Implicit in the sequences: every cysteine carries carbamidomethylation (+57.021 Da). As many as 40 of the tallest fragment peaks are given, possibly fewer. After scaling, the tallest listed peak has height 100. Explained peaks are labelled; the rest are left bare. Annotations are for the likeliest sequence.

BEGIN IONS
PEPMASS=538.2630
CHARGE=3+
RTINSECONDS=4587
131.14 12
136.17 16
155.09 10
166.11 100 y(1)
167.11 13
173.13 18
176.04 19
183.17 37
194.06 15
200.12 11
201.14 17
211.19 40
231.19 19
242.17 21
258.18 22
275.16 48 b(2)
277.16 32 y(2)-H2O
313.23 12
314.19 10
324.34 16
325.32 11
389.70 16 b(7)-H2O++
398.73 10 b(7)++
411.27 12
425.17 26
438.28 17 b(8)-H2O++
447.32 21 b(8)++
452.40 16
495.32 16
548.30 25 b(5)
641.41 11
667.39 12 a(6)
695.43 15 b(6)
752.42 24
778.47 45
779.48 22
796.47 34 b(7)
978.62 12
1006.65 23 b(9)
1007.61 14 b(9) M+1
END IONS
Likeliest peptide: HHGSEFTPLLQAEF 0.99
Mods: none; Explained intensity: 42%; Bonds covered: 7 of 13; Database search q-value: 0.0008; Measured neutral mass: 1611.767 Da; Cleavage: one end was not made by the enzyme; Residues the ladder does not order: G3-E5, L10-E13

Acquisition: The peptides come from proteins digested with trypsin. Note that fragmentation was by HCD. Fragment m/z values are accurate only to about 0.5.